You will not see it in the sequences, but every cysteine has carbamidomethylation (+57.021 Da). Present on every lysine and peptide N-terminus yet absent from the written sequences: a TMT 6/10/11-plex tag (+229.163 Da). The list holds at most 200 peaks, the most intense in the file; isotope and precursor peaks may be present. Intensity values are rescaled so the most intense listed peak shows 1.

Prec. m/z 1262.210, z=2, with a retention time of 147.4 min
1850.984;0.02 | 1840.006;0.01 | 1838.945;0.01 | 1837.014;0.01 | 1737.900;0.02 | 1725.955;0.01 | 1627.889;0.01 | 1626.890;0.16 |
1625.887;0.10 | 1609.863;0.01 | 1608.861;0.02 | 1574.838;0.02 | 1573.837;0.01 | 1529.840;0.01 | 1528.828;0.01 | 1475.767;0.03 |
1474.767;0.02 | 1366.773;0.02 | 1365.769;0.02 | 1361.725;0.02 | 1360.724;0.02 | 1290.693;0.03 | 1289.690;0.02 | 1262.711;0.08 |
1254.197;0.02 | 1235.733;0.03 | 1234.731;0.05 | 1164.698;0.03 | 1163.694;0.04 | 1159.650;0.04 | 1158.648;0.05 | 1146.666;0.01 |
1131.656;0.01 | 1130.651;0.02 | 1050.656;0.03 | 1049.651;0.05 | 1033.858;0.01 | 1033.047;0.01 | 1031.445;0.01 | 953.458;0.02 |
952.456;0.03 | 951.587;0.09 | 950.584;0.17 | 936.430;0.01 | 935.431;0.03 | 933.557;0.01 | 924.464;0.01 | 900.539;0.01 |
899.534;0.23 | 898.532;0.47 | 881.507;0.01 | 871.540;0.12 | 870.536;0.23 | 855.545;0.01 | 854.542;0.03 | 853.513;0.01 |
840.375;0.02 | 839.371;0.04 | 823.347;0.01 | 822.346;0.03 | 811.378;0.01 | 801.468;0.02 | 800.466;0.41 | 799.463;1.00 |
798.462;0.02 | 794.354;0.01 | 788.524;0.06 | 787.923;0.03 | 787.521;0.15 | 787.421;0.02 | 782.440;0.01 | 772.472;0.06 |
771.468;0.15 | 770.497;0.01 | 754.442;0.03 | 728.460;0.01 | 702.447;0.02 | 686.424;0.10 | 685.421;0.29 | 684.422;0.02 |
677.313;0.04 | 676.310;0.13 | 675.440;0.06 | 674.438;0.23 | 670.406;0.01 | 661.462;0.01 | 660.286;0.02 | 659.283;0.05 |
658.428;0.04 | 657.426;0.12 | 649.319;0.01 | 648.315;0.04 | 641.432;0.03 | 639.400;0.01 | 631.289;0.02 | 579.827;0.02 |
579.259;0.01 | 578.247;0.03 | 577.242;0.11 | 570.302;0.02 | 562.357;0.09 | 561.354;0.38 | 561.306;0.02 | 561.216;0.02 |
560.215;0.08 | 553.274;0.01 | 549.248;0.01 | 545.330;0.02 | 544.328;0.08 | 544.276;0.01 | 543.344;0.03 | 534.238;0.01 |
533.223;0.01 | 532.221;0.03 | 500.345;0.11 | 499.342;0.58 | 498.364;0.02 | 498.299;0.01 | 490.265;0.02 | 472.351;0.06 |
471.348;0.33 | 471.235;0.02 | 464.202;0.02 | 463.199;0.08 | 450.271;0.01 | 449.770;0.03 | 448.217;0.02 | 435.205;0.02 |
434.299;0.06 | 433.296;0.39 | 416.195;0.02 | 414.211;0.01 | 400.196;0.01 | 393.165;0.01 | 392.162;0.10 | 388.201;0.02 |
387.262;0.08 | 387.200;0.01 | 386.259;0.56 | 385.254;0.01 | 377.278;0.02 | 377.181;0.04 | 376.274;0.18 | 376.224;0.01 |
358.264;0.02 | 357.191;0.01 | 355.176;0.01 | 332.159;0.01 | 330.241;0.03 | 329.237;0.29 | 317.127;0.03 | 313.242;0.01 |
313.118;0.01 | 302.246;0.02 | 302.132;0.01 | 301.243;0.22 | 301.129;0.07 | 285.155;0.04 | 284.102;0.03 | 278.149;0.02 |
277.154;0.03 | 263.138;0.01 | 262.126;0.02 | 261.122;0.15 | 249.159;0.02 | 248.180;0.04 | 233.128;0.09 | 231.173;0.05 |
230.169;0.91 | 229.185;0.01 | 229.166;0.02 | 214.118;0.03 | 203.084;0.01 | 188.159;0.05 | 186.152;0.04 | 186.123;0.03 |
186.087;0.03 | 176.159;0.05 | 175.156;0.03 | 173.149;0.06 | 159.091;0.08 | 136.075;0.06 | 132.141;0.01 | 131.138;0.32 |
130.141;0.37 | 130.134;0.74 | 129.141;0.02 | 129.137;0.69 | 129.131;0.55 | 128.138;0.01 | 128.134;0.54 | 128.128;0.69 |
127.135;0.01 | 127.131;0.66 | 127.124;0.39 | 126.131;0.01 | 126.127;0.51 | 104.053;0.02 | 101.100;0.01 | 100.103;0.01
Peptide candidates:
1. VGIWNVPYMANVYLIQGK (confident, 99%)
Theoretical neutral mass: 2522.4125 Da; Bond coverage: 17 of 17; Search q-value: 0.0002; Protein's organism: Mus musculus; Observed mass: 2522.405 Da
Annotated peaks: 104.05: M immonium, 126.13: reporter ion, 126.13: reporter ion, 127.12: reporter ion, 127.13: reporter ion, 127.14: reporter ion, 128.13: reporter ion, 128.13: reporter ion, 128.14: reporter ion, 129.13: reporter ion, 129.14: reporter ion, 129.14: reporter ion, 130.13: reporter ion, 130.14: reporter ion, 131.14: reporter ion, 132.14: reporter ion iso1, 136.08: Y immonium, 159.09: W immonium, 186.09: AN internal, 186.12: NV-CO internal, 203.08: MA internal, 214.12: NV internal, 230.17: intact tag, 231.17: intact tag iso1, 233.13: PY-CO internal, 249.16: YL-CO internal, 261.12: PY internal, 262.13: PY internal iso1, 263.14: VY internal, 277.15: YL internal, 285.16: ANV internal, 301.13: WN internal, 301.24: a1, 302.13: WN internal iso1, 302.25: a1 iso1, 317.13: MAN internal, 329.24: b1, 330.24: b1 iso1, 357.19: GIW internal, 358.26: a2, 376.22: VYL internal, 376.27: y1, 377.18: NVY internal, 377.28: y1 iso1, 386.26: b2, 387.26: b2 iso1, 392.16: PYM internal, 393.17: PYM internal iso1, 400.20: WNV internal, 414.21: IWN internal, 416.20: MANV internal, 433.30: y2, 434.30: y2 iso1, 448.22: ANVY internal, 463.20: PYMA internal, 464.20: PYMA internal iso1, 471.24: GIWN internal, 471.35: a3, 472.35: a3 iso1, 490.27: NVYL internal, 499.34: b3, 500.35: b3 iso1, 543.34: y3-H2O, 544.33: y3-NH3, 545.33: y3-NH3 iso1, 561.35: y3, 562.36: y3 iso1, 577.24: PYMAN internal, 578.25: PYMAN internal iso1, 657.43: a4, 658.43: a4 iso1, 674.44: y4, 675.44: y4 iso1, 676.31: PYMANV internal, 677.31: PYMANV internal iso1, 685.42: b4, 686.42: b4 iso1, 770.50: y5-NH3, 771.47: a5, 772.47: a5 iso1, 782.44: b5-NH3, 787.52: y5, 788.52: y5 iso1, 799.46: b5, 800.47: b5 iso1, 801.47: b5 iso2, 870.54: a6, 871.54: a6 iso1, 881.51: b6-NH3, 898.53: b6, 899.53: b6 iso1, 900.54: b6 iso2, 933.56: y6-NH3, 950.58: y6, 951.59: y6 iso1, 1049.65: y7, 1050.66: y7 iso1, 1130.65: a8, 1131.66: a8 iso1, 1146.67: y8-NH3, 1158.65: b8, 1159.65: b8 iso1, 1163.69: y8, 1164.70: y8 iso1, 1234.73: y9, 1235.73: y9 iso1, 1289.69: b9, 1290.69: b9 iso1, 1360.72: b10, 1361.73: b10 iso1, 1365.77: y10, 1366.77: y10 iso1, 1474.77: b11, 1475.77: b11 iso1, 1528.83: y11, 1529.84: y11 iso1, 1573.84: b12, 1608.86: y12-NH3, 1609.86: y12-NH3 iso1, 1625.89: y12, 1626.89: y12 iso1, 1627.89: y12 iso2

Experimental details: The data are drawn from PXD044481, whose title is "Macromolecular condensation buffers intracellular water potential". The origin of the sample is Mus musculus. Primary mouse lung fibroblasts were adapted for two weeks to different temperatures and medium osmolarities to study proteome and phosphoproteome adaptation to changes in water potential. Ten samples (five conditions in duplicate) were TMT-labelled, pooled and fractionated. Sample conditions: material: primary lung fibroblasts; tmt channels: control, hypoosmotic, hyperosmotic, low temperature, high temperature (duplicates) mixed in one run. Enzyme used for proteolysis: trypsin. The measurements used Q Exactive as the mass spectrometer and HCD for fragmentation.